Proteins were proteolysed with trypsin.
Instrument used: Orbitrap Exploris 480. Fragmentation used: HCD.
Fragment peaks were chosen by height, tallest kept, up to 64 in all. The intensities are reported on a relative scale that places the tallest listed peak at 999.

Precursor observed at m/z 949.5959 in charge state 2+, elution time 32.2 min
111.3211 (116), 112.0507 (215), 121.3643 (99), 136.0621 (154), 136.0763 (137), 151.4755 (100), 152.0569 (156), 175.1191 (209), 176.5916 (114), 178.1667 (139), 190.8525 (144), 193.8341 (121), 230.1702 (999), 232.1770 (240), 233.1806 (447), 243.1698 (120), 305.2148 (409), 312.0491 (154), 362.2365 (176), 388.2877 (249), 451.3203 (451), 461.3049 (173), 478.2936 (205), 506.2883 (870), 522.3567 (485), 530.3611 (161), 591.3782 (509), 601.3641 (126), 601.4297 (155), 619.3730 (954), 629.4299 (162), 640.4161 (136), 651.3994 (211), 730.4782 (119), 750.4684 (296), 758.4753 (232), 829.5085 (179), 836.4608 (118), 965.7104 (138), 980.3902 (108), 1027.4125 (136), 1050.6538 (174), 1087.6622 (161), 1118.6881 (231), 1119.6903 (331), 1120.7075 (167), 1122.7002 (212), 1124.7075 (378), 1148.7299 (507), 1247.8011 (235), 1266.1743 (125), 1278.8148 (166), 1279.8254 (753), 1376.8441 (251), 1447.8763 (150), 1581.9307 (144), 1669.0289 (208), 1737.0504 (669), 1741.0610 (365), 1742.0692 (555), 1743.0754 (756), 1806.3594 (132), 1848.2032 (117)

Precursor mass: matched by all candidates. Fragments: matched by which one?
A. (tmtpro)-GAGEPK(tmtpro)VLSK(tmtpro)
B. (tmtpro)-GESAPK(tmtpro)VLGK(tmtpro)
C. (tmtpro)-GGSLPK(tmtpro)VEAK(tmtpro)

C
b and y ion matches: 3 for A, 3 for B and 13 for C.

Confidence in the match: secure, 99%
What each peak is: whole tag 305.2148, b1 362.2365, y1 451.3203, a3 478.2936, b3 506.2883, y2 522.3567, a4 591.3782, b4-H2O 601.3641, b4 619.3730, internal PK(tmtpro)V 629.4299, y6 2+ 640.4161, y3 651.3994, internal SLPK(tmtpro) 730.4782, y4 750.4684, internal PK(tmtpro)VE 758.4753, internal PK(tmtpro)VEA 829.5085, b6 1148.7299, b7 1247.8011, y6 1279.8254, b8 1376.8441, b9 1447.8763